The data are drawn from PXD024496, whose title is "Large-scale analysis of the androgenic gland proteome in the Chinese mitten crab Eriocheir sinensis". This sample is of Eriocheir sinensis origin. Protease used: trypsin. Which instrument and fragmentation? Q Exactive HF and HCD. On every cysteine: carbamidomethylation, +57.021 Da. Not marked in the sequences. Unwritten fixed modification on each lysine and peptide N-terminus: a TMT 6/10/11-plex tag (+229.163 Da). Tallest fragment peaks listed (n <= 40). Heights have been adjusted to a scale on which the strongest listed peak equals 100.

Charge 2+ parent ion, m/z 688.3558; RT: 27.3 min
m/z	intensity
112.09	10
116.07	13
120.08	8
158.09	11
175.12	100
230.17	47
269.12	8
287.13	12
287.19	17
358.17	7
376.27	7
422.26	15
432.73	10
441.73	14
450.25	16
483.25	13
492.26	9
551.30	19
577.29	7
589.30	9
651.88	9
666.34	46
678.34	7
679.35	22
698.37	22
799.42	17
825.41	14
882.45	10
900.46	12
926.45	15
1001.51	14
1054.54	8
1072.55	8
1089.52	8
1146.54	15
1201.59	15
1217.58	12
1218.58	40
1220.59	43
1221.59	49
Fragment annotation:
m/z 175.12: y1
m/z 577.29: y5
m/z 678.34: y6
m/z 825.41: y7
m/z 926.45: y8
m/z 1089.52: y9
m/z 287.19: b1
m/z 450.25: b2
m/z 551.30: b3
m/z 698.37: b4
m/z 799.42: b5
m/z 900.46: b6
m/z 1001.51: b7
m/z 1072.55: b8
m/z 1201.59: b9
m/z 158.09: y1-NH3
m/z 287.13: y2-NH3
m/z 358.17: y3-NH3
m/z 882.45: b6-H2O
m/z 1054.54: b8-H2O
m/z 422.26: a2
m/z 679.35: precursor-H2O++
m/z 112.09: R-NH3 immonium
m/z 120.08: F immonium
m/z 230.17: cleaved tag
Proposed sequence: GYTFTTTAER (99%)
Calculated mass: 1374.6982 Da
Precursor mass error: -0.9 ppm
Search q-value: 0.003
Stretches of unproven order: none